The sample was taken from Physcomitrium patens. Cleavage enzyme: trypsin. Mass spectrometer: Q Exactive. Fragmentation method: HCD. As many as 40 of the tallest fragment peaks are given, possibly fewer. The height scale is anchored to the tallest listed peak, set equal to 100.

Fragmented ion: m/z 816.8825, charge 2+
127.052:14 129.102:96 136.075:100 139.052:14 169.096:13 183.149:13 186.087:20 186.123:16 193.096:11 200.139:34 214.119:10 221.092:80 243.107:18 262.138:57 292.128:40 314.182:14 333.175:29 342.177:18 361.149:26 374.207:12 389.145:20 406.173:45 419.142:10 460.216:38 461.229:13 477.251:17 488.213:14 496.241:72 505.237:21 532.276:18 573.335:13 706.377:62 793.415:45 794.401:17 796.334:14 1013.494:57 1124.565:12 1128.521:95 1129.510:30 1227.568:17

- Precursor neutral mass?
  Mass (neutral) 1631.750 Da, computed as (m/z − 1.00728) × 2.

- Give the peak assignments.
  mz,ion
262.138,y2 +KD
333.175,y3 +A
496.241,y4 +Y
706.377,y6 +PI
793.415,y7 +S
1013.494,y9 +GY
1128.521,y10 +D
1227.568,y11 +V
221.092,b2 +YG
292.128,b3 +A
406.173,b4 +N
505.237,b5 +V
389.145,b4-NH3
488.213,b5-NH3
193.096,a2
186.087,internal AN
186.123,internal NV-CO
200.139,internal AK
214.119,internal NV
243.107,internal GAN
342.177,internal GANV
374.207,internal PIY
573.335,internal PIYAK
136.075,imm. Y

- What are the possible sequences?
  YGANVDGYSPIYAKD
How sure: very high

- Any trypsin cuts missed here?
  No cut occurred after K14, so the count is 1.